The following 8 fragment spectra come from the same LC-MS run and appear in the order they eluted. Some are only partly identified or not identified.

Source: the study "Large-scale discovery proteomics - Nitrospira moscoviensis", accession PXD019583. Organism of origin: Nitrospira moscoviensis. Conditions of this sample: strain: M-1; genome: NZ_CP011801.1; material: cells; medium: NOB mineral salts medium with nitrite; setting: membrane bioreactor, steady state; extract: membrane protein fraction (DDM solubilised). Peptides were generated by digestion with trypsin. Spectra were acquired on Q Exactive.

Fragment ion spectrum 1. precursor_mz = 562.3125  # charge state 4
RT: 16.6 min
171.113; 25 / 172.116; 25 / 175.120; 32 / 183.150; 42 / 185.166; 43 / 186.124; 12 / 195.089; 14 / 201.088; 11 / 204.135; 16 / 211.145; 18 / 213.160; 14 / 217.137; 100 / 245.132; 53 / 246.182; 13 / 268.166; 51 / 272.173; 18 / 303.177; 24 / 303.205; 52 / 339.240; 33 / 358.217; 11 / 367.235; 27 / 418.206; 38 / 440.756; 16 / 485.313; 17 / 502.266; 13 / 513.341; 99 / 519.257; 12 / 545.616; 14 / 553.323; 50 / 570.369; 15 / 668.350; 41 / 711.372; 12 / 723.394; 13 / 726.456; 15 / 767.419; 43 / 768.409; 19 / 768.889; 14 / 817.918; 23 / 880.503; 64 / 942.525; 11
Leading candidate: VADK(+57.02)QIRIEGHTDNVPIGVK
ID confidence: 15%
Other contenders: VADKQIRIEGH(+57.02)TDNVPIGVK, 15%
The peaks do not settle the modification site.
Peaks accounted for, taking the likeliest candidate:
171.113; 25 <b2> / 172.116; 25 <n/a> / 175.120; 32 <n/a> / 183.150; 42 <n/a> / 185.166; 43 <n/a> / 186.124; 12 <n/a> / 195.089; 14 <n/a> / 201.088; 11 <n/a> / 204.135; 16 <n/a> / 211.145; 18 <n/a> / 213.160; 14 <n/a> / 217.137; 100 <n/a> / 245.132; 53 <n/a> / 246.182; 13 <y2> / 268.166; 51 <internal PIG> / 272.173; 18 <n/a> / 303.177; 24 <n/a> / 303.205; 52 <y3> / 339.240; 33 <n/a> / 358.217; 11 <n/a> / 367.235; 27 <internal VPIG> / 418.206; 38 <n/a> / 440.756; 16 <n/a> / 485.313; 17 <n/a> / 502.266; 13 <n/a> / 513.341; 99 <y5> / 519.257; 12 <n/a> / 545.616; 14 <b14³⁺> / 553.323; 50 <n/a> / 570.369; 15 <n/a> / 668.350; 41 <n/a> / 711.372; 12 <n/a> / 723.394; 13 <n/a> / 726.456; 15 <y7> / 767.419; 43 <n/a> / 768.409; 19 <n/a> / 768.889; 14 <n/a> / 817.918; 23 <b14²⁺> / 880.503; 64 <n/a> / 942.525; 11 <y9>

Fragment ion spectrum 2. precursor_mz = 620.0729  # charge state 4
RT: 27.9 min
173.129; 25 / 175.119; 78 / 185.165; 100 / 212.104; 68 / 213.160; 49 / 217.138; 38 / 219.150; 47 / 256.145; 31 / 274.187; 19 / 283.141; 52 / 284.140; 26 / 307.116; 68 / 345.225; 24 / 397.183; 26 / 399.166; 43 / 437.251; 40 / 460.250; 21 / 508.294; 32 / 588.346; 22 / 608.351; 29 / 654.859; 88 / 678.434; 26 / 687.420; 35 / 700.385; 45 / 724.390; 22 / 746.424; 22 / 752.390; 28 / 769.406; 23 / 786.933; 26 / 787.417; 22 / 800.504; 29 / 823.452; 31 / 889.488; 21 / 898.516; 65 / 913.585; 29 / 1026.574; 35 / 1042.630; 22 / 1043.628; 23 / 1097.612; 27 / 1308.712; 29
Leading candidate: LMKPNANPWDPNAQGYLKYVR with an M+2 precursor
ID confidence: 90%
Other contenders: none
Modified residues: none; Monoisotopic mass: 2474.2529 Da; Bond coverage: 9 of 20; Protein match: Putative monohem cytochrome c (NITMOv2_3641, A0A0K2GGE8)
Peaks accounted for:
173.129; 25 <n/a> / 175.119; 78 <y1> / 185.165; 100 <n/a> / 212.104; 68 <n/a> / 213.160; 49 <n/a> / 217.138; 38 <a2> / 219.150; 47 <n/a> / 256.145; 31 <n/a> / 274.187; 19 <y2> / 283.141; 52 <internal PNA> / 284.140; 26 <n/a> / 307.116; 68 <n/a> / 345.225; 24 <n/a> / 397.183; 26 <internal PNAN> / 399.166; 43 <internal PWD> / 437.251; 40 <y3> / 460.250; 21 <n/a> / 508.294; 32 <n/a> / 588.346; 22 <n/a> / 608.351; 29 <n/a> / 654.859; 88 <y11²⁺> / 678.434; 26 <y5> / 687.420; 35 <n/a> / 700.385; 45 <n/a> / 724.390; 22 <n/a> / 746.424; 22 <n/a> / 752.390; 28 <n/a> / 769.406; 23 <b7> / 786.933; 26 <n/a> / 787.417; 22 <n/a> / 800.504; 29 <n/a> / 823.452; 31 <n/a> / 889.488; 21 <n/a> / 898.516; 65 <y7> / 913.585; 29 <n/a> / 1026.574; 35 <y8> / 1042.630; 22 <n/a> / 1043.628; 23 <n/a> / 1097.612; 27 <y9> / 1308.712; 29 <y11>

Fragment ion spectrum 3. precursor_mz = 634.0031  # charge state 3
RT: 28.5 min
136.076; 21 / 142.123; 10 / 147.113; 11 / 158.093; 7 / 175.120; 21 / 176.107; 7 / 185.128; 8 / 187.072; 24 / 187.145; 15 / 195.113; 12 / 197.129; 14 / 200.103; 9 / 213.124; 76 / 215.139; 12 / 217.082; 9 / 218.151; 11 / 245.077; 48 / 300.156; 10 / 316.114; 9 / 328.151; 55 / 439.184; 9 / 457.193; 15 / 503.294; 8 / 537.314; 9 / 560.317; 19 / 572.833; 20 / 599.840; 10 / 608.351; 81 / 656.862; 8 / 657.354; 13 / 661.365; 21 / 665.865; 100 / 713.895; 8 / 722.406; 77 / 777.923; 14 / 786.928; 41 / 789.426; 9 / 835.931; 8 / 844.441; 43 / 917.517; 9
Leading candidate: (+27.99)-LADELDAARKQTGALSGR
ID confidence: 85%
Other contenders: none
Modified residues: formylation on the N-terminus; Monoisotopic mass: 1898.9810 Da; Precursor error: +3.4 ppm; Bond coverage: 13 of 17; Protein match: Putative Outer membrane protein, OmpA/MotB family (NITMOv2_0198, A0A0K2G6R5)
Peaks accounted for:
136.076; 21 <n/a> / 142.123; 10 <n/a> / 147.113; 11 <n/a> / 158.093; 7 <y1-NH3> / 175.120; 21 <y1> / 176.107; 7 <n/a> / 185.128; 8 <a2> / 187.072; 24 <internal AD> / 187.145; 15 <n/a> / 195.113; 12 <b2-H2O> / 197.129; 14 <n/a> / 200.103; 9 <n/a> / 213.124; 76 <b2> / 215.139; 12 <n/a> / 217.082; 9 <internal DE-CO> / 218.151; 11 <n/a> / 245.077; 48 <internal DE> / 300.156; 10 <a3> / 316.114; 9 <internal ADE> / 328.151; 55 <b3> / 439.184; 9 <b4-H2O> / 457.193; 15 <b4> / 503.294; 8 <y5> / 537.314; 9 <y10²⁺> / 560.317; 19 <y6> / 572.833; 20 <y11²⁺> / 599.840; 10 <y12-NH3²⁺> / 608.351; 81 <y12²⁺> / 656.862; 8 <y13-H2O²⁺> / 657.354; 13 <y13-NH3²⁺> / 661.365; 21 <y7> / 665.865; 100 <y13²⁺> / 713.895; 8 <y14-NH3²⁺> / 722.406; 77 <y14²⁺> / 777.923; 14 <y15-H2O²⁺> / 786.928; 41 <y15²⁺> / 789.426; 9 <y8> / 835.931; 8 <y16-NH3²⁺> / 844.441; 43 <y16²⁺> / 917.517; 9 <y9>

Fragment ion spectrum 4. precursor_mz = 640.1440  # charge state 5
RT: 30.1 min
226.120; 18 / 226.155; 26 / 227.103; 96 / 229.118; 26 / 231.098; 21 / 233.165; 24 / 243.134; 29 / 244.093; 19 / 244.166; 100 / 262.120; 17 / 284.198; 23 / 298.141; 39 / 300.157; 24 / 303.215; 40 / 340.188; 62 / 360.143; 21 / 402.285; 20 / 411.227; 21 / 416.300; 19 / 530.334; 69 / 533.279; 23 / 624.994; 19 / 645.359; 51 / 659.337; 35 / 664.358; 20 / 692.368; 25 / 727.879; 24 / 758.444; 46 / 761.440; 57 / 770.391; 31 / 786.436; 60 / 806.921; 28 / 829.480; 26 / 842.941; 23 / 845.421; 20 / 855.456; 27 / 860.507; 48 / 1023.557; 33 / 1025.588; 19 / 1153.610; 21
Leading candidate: VIAPELLGKEAFDQAAVDHTM(+15.99)IALDGTKPK with an M+2 precursor
ID confidence: 85%
Other contenders: none
Modified residues: oxidation on M21; Monoisotopic mass: 3193.6693 Da; Bond coverage: 8 of 29; Protein match: Enolase (eno, A0A0K2GFS9)
Peaks accounted for:
226.120; 18 <n/a> / 226.155; 26 <y2-H2O> / 227.103; 96 <n/a> / 229.118; 26 <n/a> / 231.098; 21 <n/a> / 233.165; 24 <n/a> / 243.134; 29 <n/a> / 244.093; 19 <n/a> / 244.166; 100 <y2> / 262.120; 17 <n/a> / 284.198; 23 <b3> / 298.141; 39 <internal APE> / 300.157; 24 <internal ALD> / 303.215; 40 <n/a> / 340.188; 62 <internal PEL> / 360.143; 21 <n/a> / 402.285; 20 <n/a> / 411.227; 21 <internal IAPE> / 416.300; 19 <n/a> / 530.334; 69 <y5> / 533.279; 23 <n/a> / 624.994; 19 <n/a> / 645.359; 51 <y6> / 659.337; 35 <n/a> / 664.358; 20 <y12²⁺> / 692.368; 25 <n/a> / 727.879; 24 <n/a> / 758.444; 46 <y7> / 761.440; 57 <n/a> / 770.391; 31 <n/a> / 786.436; 60 <n/a> / 806.921; 28 <y15²⁺> / 829.480; 26 <y8> / 842.941; 23 <n/a> / 845.421; 20 <n/a> / 855.456; 27 <n/a> / 860.507; 48 <n/a> / 1023.557; 33 <n/a> / 1025.588; 19 <n/a> / 1153.610; 21 <n/a>

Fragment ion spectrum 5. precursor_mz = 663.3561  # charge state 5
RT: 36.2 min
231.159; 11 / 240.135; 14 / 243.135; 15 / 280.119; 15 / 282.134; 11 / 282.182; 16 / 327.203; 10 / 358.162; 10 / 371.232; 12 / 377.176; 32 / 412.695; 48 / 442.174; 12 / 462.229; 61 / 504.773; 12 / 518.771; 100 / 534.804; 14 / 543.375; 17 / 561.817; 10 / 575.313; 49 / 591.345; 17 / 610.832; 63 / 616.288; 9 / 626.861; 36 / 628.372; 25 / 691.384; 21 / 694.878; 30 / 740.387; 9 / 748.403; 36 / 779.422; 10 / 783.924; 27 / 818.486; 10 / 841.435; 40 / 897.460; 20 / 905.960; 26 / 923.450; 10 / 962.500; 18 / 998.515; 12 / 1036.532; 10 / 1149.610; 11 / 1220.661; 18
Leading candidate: DRSWAHAVLIAPALEDANEALTHTADRLVR with an M+1 precursor
ID confidence: 99%
Other contenders: none
Modified residues: none; Monoisotopic mass: 3310.7171 Da; Bond coverage: 17 of 29; Protein match: Outer membrane lipoprotein BamD-like domain-containing protein (NITMOv2_2231, A0A0K2GDF4)
Peaks accounted for:
231.159; 11 <n/a> / 240.135; 14 <internal APA> / 243.135; 15 <internal LE> / 280.119; 15 <n/a> / 282.134; 11 <n/a> / 282.182; 16 <internal IAP> / 327.203; 10 <n/a> / 358.162; 10 <internal LED> / 371.232; 12 <n/a> / 377.176; 32 <b6²⁺> / 412.695; 48 <b7²⁺> / 442.174; 12 <n/a> / 462.229; 61 <b8²⁺> / 504.773; 12 <n/a> / 518.771; 100 <b9²⁺> / 534.804; 14 <y9²⁺> / 543.375; 17 <y4> / 561.817; 10 <n/a> / 575.313; 49 <b10²⁺> / 591.345; 17 <y10²⁺> / 610.832; 63 <b11²⁺> / 616.288; 9 <b5> / 626.861; 36 <y11²⁺> / 628.372; 25 <n/a> / 691.384; 21 <y12²⁺> / 694.878; 30 <b13²⁺> / 740.387; 9 <n/a> / 748.403; 36 <y13²⁺> / 779.422; 10 <n/a> / 783.924; 27 <y14²⁺> / 818.486; 10 <n/a> / 841.435; 40 <y15²⁺> / 897.460; 20 <n/a> / 905.960; 26 <y16²⁺> / 923.450; 10 <b8> / 962.500; 18 <y17²⁺> / 998.515; 12 <n/a> / 1036.532; 10 <b9> / 1149.610; 11 <b10> / 1220.661; 18 <b11>

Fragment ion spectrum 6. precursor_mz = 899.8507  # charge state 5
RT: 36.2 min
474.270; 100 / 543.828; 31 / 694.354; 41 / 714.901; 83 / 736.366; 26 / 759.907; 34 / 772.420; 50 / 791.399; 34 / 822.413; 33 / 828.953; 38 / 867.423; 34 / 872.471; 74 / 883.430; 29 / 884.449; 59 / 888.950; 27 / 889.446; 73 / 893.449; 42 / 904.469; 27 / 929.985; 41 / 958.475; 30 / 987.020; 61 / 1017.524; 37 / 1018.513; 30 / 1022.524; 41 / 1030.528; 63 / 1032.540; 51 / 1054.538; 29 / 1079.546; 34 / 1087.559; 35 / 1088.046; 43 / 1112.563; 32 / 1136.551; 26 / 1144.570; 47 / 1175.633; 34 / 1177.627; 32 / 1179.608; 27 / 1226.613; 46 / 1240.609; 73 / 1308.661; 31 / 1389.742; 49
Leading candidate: INLEHEFSNGVKITNAFQYNNSNDSLDLNDLIVQTNSRR with an M+2 precursor
ID confidence: 40%
Other contenders: INLEHEFSNGVKITN(+0.98)AFQYNNSNDSLDLNDLIVQTNSRR with an M+1 precursor, 20%; INLEHEFSNGVKITNAFQYNN(+0.98)SNDSLDLNDLIVQTNSRR with an M+1 precursor, 10%; INLEHEFSN(+0.98)GVKITNAFQYNNSNDSLDLNDLIVQTNSRR with an M+1 precursor, 10%
The 1 Da shift has two readings: isotope or deamidation.
Peaks accounted for, taking the likeliest candidate:
474.270; 100 <n/a> / 543.828; 31 <y9²⁺> / 694.354; 41 <n/a> / 714.901; 83 <y12²⁺> / 736.366; 26 <b6> / 759.907; 34 <n/a> / 772.420; 50 <y13²⁺> / 791.399; 34 <n/a> / 822.413; 33 <n/a> / 828.953; 38 <y14²⁺> / 867.423; 34 <n/a> / 872.471; 74 <y15²⁺> / 883.430; 29 <b7> / 884.449; 59 <b16²⁺> / 888.950; 27 <n/a> / 889.446; 73 <n/a> / 893.449; 42 <n/a> / 904.469; 27 <n/a> / 929.985; 41 <y16²⁺> / 958.475; 30 <n/a> / 987.020; 61 <y17²⁺> / 1017.524; 37 <n/a> / 1018.513; 30 <n/a> / 1022.524; 41 <n/a> / 1030.528; 63 <y18²⁺> / 1032.540; 51 <n/a> / 1054.538; 29 <n/a> / 1079.546; 34 <n/a> / 1087.559; 35 <y19²⁺> / 1088.046; 43 <n/a> / 1112.563; 32 <n/a> / 1136.551; 26 <b30³⁺> / 1144.570; 47 <y20²⁺> / 1175.633; 34 <n/a> / 1177.627; 32 <n/a> / 1179.608; 27 <n/a> / 1226.613; 46 <n/a> / 1240.609; 73 <b11> / 1308.661; 31 <n/a> / 1389.742; 49 <n/a>

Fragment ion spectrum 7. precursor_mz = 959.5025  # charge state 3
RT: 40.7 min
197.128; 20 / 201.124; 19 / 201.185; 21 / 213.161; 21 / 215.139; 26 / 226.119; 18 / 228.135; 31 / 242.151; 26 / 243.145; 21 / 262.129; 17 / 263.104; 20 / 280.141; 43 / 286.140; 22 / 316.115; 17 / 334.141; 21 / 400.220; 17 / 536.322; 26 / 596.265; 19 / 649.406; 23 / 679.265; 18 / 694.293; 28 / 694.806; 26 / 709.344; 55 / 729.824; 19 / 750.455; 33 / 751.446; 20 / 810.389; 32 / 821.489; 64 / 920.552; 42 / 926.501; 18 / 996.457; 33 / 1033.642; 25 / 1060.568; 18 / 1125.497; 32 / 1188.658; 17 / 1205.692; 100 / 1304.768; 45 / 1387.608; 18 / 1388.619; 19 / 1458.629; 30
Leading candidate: AAHAGMGITGEEFDALVGDLVATLNKFK with an M+1 precursor
ID confidence: 99%
Other contenders: none
Modified residues: none; Monoisotopic mass: 2874.4586 Da; Bond coverage: 16 of 27; Protein match: Hemoglobin-like protein HbN (Modular protein) (Modular protein) (NITMOv2_4131, A0A0K2GHS1)
Peaks accounted for:
197.128; 20 <internal IT-H2O> / 201.124; 19 <n/a> / 201.185; 21 <n/a> / 213.161; 21 <internal LV> / 215.139; 26 <internal IT> / 226.119; 18 <n/a> / 228.135; 31 <internal LN> / 242.151; 26 <n/a> / 243.145; 21 <internal NK> / 262.129; 17 <b3-H2O> / 263.104; 20 <internal FD> / 280.141; 43 <b3> / 286.140; 22 <internal GDL> / 316.115; 17 <internal GEE> / 334.141; 21 <internal FDA> / 400.220; 17 <internal ATLN> / 536.322; 26 <y4> / 596.265; 19 <b7> / 649.406; 23 <y5> / 679.265; 18 <n/a> / 694.293; 28 <b14²⁺> / 694.806; 26 <n/a> / 709.344; 55 <b8> / 729.824; 19 <b15²⁺> / 750.455; 33 <y6> / 751.446; 20 <n/a> / 810.389; 32 <b9> / 821.489; 64 <y7> / 920.552; 42 <y8> / 926.501; 18 <n/a> / 996.457; 33 <b11> / 1033.642; 25 <y9> / 1060.568; 18 <n/a> / 1125.497; 32 <b12> / 1188.658; 17 <y11-NH3> / 1205.692; 100 <y11> / 1304.768; 45 <y12> / 1387.608; 18 <b14> / 1388.619; 19 <b14 13C> / 1458.629; 30 <b15>

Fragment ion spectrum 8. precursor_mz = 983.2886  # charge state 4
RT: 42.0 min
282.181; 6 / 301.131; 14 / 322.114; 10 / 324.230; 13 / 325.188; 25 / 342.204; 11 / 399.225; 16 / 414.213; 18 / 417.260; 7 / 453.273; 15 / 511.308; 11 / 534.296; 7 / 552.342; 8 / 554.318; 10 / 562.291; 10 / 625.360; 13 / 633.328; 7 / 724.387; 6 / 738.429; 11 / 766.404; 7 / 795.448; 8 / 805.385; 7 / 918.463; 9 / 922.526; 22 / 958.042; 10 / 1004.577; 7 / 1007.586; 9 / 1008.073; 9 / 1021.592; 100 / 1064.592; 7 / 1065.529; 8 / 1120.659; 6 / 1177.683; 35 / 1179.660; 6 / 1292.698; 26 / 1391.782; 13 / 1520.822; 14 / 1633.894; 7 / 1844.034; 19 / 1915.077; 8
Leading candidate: DLLGYAGDIFLN(+0.98)PINWLVAPIIEVDGVPSVIAHKNR
ID confidence: 35%
Other contenders: DLLGYAGDIFLNPIN(+0.98)WLVAPIIEVDGVPSVIAHKNR, 30%; DLLGYAGDIFLNPINWLVAPIIEVDGVPSVIAHKNR with an M+1 precursor, 20%
The 1 Da shift has two readings: isotope or deamidation.
Protein match: Putative VacJ-like lipoprotein (NITMOv2_4549, A0A0K2GJ00)
Peaks accounted for, taking the likeliest candidate:
282.181; 6 <internal API> / 301.131; 14 <internal NW> / 322.114; 10 <n/a> / 324.230; 13 <internal PII> / 325.188; 25 <internal PIN> / 342.204; 11 <b3> / 399.225; 16 <b4> / 414.213; 18 <internal INW> / 417.260; 7 <y3> / 453.273; 15 <internal PIIE> / 511.308; 11 <y9²⁺> / 534.296; 7 <a5> / 552.342; 8 <internal PIIEV> / 554.318; 10 <y4> / 562.291; 10 <b5> / 625.360; 13 <y5> / 633.328; 7 <b6> / 724.387; 6 <n/a> / 738.429; 11 <y6> / 766.404; 7 <n/a> / 795.448; 8 <n/a> / 805.385; 7 <b8> / 918.463; 9 <b9> / 922.526; 22 <y17²⁺> / 958.042; 10 <y18²⁺> / 1004.577; 7 <y9-NH3> / 1007.586; 9 <y19²⁺> / 1008.073; 9 <n/a> / 1021.592; 100 <y9> / 1064.592; 7 <n/a> / 1065.529; 8 <b10> / 1120.659; 6 <y10> / 1177.683; 35 <y11> / 1179.660; 6 <n/a> / 1292.698; 26 <y12> / 1391.782; 13 <y13> / 1520.822; 14 <y14> / 1633.894; 7 <y15> / 1844.034; 19 <y17> / 1915.077; 8 <y18>